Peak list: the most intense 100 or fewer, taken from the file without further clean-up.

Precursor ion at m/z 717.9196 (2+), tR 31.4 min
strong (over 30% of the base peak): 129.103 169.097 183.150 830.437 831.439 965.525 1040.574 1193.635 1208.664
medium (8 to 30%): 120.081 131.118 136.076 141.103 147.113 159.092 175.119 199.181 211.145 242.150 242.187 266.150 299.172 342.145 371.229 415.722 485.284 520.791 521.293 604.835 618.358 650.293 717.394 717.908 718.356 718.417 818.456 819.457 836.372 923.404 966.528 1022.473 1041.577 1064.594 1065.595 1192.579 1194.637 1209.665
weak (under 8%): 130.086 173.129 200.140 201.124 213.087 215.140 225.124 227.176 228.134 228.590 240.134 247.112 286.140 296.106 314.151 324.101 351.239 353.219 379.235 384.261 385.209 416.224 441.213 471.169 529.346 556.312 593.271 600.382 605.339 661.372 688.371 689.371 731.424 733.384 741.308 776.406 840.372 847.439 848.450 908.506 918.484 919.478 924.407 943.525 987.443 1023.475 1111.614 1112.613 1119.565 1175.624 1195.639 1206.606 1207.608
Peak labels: 175.12 = y1; 618.36 = y6; 733.38 = y7; 830.44 = y8; 415.72 = y8 2+; 943.53 = y9; 1040.57 = y10; 520.79 = y10 2+; 1111.61 = y11; 556.31 = y11 2+; 1208.66 = y12; 604.84 = y12 2+; 661.37 = y13 2+; 227.18 = b2; 199.18 = a2; 242.15 = internal ALG; 266.15 = internal PAP; 379.24 = internal IPAP; 416.22 = y8 2+ isotope; 521.29 = y10 2+ isotope; 605.34 = y12 2+ isotope; 831.44 = y8 isotope; 1041.58 = y10 isotope; 1112.61 = y11 isotope; 1209.67 = y12 isotope
Suggested sequence: LIPAPLPDTTALGR
Match confidence: firm, 99%
Mods: none; Molecular formula: C65H111N17O19; Precursor error: +0.3 ppm; Explained intensity: 36%; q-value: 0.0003; Protein's organism: Homo sapiens; Neutral mass: 1433.825 Da; Residues the ladder does not order: T9-G13

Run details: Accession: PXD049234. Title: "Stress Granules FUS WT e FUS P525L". Organism(s): Homo sapiens. The sample: material: stress granule immunoprecipitate; genotype: FUS wild type; treatment: anti-GFP pull-down (GFP-G3BP1); stress: sodium arsenite 0.5 mM. Proteins were cut into peptides with trypsin. MS instrument: Orbitrap Exploris 480 | fragmentation: HCD.